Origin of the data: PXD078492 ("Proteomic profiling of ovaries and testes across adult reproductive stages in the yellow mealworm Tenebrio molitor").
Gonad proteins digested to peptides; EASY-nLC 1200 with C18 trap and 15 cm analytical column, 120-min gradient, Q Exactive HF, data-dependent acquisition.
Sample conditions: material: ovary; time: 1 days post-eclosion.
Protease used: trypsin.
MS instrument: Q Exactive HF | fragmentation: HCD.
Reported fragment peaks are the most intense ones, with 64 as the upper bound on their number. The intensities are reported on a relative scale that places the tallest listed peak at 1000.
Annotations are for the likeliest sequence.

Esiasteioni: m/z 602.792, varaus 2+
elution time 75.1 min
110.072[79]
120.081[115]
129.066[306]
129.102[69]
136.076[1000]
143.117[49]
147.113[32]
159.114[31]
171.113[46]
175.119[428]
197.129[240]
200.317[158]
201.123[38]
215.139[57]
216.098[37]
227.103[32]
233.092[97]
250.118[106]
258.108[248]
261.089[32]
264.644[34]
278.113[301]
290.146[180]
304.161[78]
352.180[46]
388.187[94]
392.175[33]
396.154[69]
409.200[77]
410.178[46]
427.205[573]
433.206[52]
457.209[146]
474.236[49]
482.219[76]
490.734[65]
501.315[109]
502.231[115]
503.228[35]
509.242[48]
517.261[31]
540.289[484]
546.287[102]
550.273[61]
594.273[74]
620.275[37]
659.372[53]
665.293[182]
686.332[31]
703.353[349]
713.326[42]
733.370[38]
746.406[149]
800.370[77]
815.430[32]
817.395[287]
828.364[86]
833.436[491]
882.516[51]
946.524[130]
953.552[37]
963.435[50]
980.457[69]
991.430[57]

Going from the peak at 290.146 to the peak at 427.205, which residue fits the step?
The difference is 137.059, which corresponds to histidine (H), residue mass 137.059.

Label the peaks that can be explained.
110.072: imm. H
136.076: imm. Y
175.119: y1+
197.129: a2+
250.118: YN-CO internal
278.113: YN internal
290.146: y2+
352.180: y5++
388.187: b3+
409.200: y6++
410.178: y3-NH3+
427.205: y3+
474.236: a4+
482.219: y7-NH3++
490.734: y7++
502.231: b4+
540.289: y4+
594.273: precursor-NH3++
665.293: b5+
686.332: y5-NH3+
703.353: y5+
800.370: y6-NH3+
817.395: y6+
963.435: y7-NH3+
980.457: y7+

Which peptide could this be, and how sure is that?
(pyro)-QIYNYIHDR
Certainty: firm, 99%
Could also be: -

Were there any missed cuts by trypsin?
Zero.